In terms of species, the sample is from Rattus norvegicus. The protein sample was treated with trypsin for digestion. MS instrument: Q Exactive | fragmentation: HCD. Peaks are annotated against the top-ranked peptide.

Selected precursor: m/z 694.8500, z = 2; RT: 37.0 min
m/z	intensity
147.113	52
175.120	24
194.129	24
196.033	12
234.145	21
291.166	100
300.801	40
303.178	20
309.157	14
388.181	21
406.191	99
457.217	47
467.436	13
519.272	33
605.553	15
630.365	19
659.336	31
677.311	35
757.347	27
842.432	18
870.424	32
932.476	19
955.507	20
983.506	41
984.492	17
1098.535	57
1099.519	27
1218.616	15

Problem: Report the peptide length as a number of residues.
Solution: Number of residues: 12.

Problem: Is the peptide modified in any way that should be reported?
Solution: Yes. Mods: deamidation on N9.

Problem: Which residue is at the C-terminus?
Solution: Lysine, K.

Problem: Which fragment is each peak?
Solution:
  147.113 y(1) +K
  234.145 y(2) +S
  291.166 y(3) +G
  406.191 y(4) +N(deam)
  519.272 y(5) +L
  932.476 y(8) +HYI
  457.217 b(4)
  757.347 b(6) +HY
  870.424 b(7) +I
  983.506 b(8) +L
  1098.535 b(9) +N(deam)
  388.181 y(4)-H2O
  842.432 a(7)
  955.507 a(8)

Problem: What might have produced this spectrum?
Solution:
- RQGDHYILN(deam)GSK	near certain, 99%

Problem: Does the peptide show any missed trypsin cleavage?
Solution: missed=1; after R1.

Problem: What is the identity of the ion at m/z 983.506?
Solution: m/z 983.506 = b(8); the first 8 residues (RQGDHYIL), charge 1+.